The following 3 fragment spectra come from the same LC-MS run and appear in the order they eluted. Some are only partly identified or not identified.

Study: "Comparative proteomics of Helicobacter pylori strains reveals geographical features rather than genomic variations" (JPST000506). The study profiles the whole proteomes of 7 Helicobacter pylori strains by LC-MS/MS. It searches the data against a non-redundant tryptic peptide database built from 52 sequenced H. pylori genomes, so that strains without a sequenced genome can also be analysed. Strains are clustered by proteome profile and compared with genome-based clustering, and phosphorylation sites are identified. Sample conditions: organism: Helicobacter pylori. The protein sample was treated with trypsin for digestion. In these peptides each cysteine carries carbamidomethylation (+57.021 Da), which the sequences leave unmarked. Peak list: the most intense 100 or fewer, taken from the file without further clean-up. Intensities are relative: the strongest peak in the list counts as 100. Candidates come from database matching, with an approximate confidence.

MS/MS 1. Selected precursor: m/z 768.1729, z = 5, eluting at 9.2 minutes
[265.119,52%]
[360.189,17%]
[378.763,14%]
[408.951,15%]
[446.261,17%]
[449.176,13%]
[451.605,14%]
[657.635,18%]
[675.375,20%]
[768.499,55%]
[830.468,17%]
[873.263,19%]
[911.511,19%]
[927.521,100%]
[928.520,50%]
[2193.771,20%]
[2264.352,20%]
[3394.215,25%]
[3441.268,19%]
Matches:
- EIMDPFLRDHYGNPSSLHQFGTETHPAIAEALDK, 60%
- another sequence or form, 40%
Precursor neutral mass: 3835.828 Da
Explained peaks: 446.261 -> y4+ | 830.468 -> y8+ | 927.521 -> y9+ | 928.520 -> y9+ isotope

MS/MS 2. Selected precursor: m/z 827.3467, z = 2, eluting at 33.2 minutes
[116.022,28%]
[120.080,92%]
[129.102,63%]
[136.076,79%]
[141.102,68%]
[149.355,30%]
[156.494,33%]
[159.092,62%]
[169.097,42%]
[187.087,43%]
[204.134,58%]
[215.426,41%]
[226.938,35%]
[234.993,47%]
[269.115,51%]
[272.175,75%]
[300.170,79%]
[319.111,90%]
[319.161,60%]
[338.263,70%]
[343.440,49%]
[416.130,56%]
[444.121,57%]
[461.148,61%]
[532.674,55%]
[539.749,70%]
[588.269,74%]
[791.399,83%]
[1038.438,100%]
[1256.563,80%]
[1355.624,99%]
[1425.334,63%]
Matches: unknown
Precursor neutral mass: 1652.679 Da

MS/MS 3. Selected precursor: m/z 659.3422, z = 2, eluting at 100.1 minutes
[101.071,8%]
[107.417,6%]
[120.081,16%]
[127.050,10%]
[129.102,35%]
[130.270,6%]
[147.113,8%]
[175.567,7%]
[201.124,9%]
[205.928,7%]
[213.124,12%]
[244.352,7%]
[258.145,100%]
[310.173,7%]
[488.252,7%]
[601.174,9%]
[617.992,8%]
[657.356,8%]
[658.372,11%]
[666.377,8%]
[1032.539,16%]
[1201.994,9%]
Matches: no peptide assigned
Precursor neutral mass: 1316.670 Da